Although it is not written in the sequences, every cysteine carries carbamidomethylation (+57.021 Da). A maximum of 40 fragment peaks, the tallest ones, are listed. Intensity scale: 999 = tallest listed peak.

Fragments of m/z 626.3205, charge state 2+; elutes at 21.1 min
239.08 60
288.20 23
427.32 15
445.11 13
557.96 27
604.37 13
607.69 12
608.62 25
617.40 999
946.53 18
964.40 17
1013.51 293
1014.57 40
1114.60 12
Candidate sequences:
1. HTPEIEQELR (highly likely)
Mods: none
Matched intensity: 94%
Bonds covered: 3 of 9
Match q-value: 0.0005
From protein: N-acetyl-gamma-glutamyl-phosphate reductase (argC, A0A5D0WIL3)
Organism: Acetobacterium wieringae
Order not shown by the fragments: P3-E8, L9-R10
Peak assignments: 617.40 (precursor-H2O²⁺); 1013.51 (y8); 239.08 (b2); 1014.57 (y8+i); 557.96 (y9²⁺); 288.20 (y2); 964.40 (b8); 1114.60 (y9)

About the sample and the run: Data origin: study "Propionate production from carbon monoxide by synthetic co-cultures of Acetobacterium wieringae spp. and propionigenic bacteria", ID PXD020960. The study covers Acetobacterium wieringae and Anaerotignum neopropionicum DSM 3847. Sample details: strain: Acetobacterium wieringae strain JM + Anaerotignum neopropionicum DSM 3847; material: cell pellet; treatment: carbon monoxide with 20 mM acetate; medium: basal medium with 1 mM formate, 0.1 g/L yeast extract, 20 mM acetate, CO/N2/CO2 (50:30:20) headspace; time: day 15; extract: SDS lysate, in-gel trypsin digest; fraction: gel slice 3. The digesting enzyme was trypsin. The measurements used LTQ Orbitrap as the mass spectrometer and CID for fragmentation. Fragment masses are of low resolution, good to about 0.5 m/z.